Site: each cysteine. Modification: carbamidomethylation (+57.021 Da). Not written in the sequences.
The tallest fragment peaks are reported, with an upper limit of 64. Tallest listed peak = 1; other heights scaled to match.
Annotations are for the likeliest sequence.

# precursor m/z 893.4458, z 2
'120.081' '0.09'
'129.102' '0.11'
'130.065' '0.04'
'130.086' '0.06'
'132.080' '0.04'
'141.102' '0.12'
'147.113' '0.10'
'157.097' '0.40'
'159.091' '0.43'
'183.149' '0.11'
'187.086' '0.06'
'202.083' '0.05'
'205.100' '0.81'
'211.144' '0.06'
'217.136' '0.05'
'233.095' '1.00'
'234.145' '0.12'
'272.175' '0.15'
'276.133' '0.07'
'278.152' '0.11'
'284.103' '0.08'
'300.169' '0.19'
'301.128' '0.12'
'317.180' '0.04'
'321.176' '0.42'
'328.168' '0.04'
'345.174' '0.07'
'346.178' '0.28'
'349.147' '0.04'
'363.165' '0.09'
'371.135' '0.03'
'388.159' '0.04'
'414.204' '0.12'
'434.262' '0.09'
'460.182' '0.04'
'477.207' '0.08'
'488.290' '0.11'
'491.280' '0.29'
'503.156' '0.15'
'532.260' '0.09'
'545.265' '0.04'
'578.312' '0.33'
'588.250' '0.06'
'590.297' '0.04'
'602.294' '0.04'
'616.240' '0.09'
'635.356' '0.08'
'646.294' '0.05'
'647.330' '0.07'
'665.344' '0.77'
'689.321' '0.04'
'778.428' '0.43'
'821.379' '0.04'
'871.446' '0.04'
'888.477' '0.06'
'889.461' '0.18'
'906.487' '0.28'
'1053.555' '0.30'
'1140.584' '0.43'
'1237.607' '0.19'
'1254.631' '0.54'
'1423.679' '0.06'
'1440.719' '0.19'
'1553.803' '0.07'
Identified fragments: 147.113 -> y1 +K, 234.145 -> y2 +S, 321.176 -> y3 +S, 434.262 -> y4 +I, 491.280 -> y5 +G, 578.312 -> y6 +S, 665.344 -> y7 +S, 778.428 -> y8 +I, 906.487 -> y9 +Q, 1053.555 -> y10 +F, 1140.584 -> y11 +S, 1254.631 -> y12 +N, 1440.719 -> y13 +W, 1553.803 -> y14 +L, 233.095 -> b2 +TM, 346.178 -> b3 +L, 532.260 -> b4 +W, 646.294 -> b5 +N, 129.102 -> y1-H2O, 130.086 -> y1-NH3, 647.330 -> y7-H2O, 888.477 -> y9-H2O, 889.461 -> y9-NH3, 1237.607 -> y12-NH3, 1423.679 -> y13-NH3, 328.168 -> b3-H2O, 205.100 -> a2, 202.083 -> internal-NS, 272.175 -> internal-LW-CO, 276.133 -> internal-FQ, 300.169 -> internal-LW, 301.128 -> internal-WN, 345.174 -> internal-ISSG, 349.147 -> internal-NSF, 363.165 -> internal-SFQ, 388.159 -> internal-WNS, 477.207 -> internal-NSFQ, 120.081 -> Imm-F, 159.091 -> Imm-W
Best match: TMLWNSFQISSGISSK 99%
Modifications: none | Calculated mass: 1784.8767 Da | Mass error: +0.2 ppm | Bonds covered: 14 of 15 | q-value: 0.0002 | Measured neutral mass: 1784.877 Da | Residues whose order the peaks leave open: T1-M2

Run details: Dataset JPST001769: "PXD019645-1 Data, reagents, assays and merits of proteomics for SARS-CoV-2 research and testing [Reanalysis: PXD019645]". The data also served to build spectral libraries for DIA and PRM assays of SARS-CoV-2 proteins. The peptides result from digestion with trypsin. The data come from Orbitrap Fusion Lumos.